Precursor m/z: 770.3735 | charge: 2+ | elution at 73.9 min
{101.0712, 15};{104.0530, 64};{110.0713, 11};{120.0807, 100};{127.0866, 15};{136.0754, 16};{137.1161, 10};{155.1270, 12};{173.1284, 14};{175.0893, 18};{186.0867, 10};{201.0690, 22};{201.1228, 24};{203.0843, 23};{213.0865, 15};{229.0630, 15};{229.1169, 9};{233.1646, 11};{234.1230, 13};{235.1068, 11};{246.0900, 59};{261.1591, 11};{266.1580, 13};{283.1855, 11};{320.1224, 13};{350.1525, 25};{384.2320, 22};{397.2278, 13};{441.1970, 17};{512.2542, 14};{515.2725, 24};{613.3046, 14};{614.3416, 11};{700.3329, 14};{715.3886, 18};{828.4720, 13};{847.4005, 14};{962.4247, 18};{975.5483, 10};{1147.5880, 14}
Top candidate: MNFGDFLTVMTQK(+8.01), 99%
Mods: a heavy SILAC label on K13
Elemental formula: C62[13C]6H106N14[15N]2O20S2
Error: -1.8 ppm
Intensity explained: 62%
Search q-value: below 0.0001
Species: Homo sapiens
Residues the ladder does not order: M1-N2, G4-D5
Marked peaks: Imm-Q 101.0712; Imm-M 104.0530; Imm-F 120.0807; y1-H2O+ 137.1161; y1+ 155.1270; int TV-CO 173.1284; int TV 201.1228; b2-NH3+ 229.0630; int FL-CO 233.1646; b2+ 246.0900; int FL 261.1591; y2-NH3+ 266.1580; y2+ 283.1855; int FGD 320.1224; y3+ 384.2320; y4+ 515.2725; y5+ 614.3416; y6+ 715.3886; y7+ 828.4720; y8+ 975.5483; y10+ 1147.5880

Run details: Material from Homo sapiens was analysed. The study seeks nuclear proteins that bind specifically to nucleosomes carrying H2A lysine 119 monoubiquitination. Immobilised unmodified H2A or H2AK119ub1 mononucleosomes were incubated with SILAC light or heavy 293T nuclear extracts, and the pull-downs were combined and analysed in forward and label-swapped reverse experiments, each in duplicate. Experimental condition: strain: HEK293T; material: nuclear extract pull-down; extract: mononucleosome pull-down, in-gel digest; bait: H2AK119ub1 mononucleosome and unmodified H2A mononucleosome mixed. Digestion enzyme: trypsin. Fragmentation: HCD; instrument: Q Exactive.